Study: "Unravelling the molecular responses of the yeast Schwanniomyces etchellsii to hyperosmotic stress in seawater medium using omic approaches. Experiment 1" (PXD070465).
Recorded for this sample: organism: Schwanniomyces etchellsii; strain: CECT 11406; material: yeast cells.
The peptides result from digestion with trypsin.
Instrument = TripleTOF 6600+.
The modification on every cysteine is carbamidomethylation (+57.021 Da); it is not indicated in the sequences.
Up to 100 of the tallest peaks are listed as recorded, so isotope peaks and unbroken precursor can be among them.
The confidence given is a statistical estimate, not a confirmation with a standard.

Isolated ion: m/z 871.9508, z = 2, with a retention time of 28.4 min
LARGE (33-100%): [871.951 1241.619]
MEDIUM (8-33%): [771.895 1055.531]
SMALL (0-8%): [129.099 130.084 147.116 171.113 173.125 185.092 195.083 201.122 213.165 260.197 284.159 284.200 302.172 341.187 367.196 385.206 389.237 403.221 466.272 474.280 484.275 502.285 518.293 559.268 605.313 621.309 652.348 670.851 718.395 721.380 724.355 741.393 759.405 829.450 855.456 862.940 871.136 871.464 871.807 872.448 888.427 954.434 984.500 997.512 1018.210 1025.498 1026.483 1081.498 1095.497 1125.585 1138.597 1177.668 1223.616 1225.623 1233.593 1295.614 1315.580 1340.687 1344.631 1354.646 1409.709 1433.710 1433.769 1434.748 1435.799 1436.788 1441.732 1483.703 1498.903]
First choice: SLTTVWAEHLSEEIK
Est. probability: 99%
Runners-up: none in contention
Error: -0.9 ppm
Backbone bonds with an ion: 12 of 14
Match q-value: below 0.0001
Fragment matches: y2 at 260.197, y3 at 389.237, y5 at 605.313, y6 at 718.395, y7 at 855.456, y8 at 984.500, y9 at 1055.531, y10 at 1241.619, y10^2 at 621.309, y11 at 1340.687, y11^2 at 670.851, y12 at 1441.732, y12^2 at 721.380, y13^2 at 771.895, b2 at 201.122, b3 at 302.172, b4 at 403.221, b5 at 502.285, b7 at 759.405, b9 at 1025.498, b10 at 1138.597, b11 at 1225.623, b12 at 1354.646, b13 at 1483.703, y1-NH3 at 130.084, y10-H2O at 1223.616, b3-H2O at 284.159, b4-H2O at 385.206, b5-H2O at 484.275, b7-H2O at 741.393, a9 at 997.512, p-H2O^2 at 862.940, p^2 at 871.951, p^2 13C at 872.448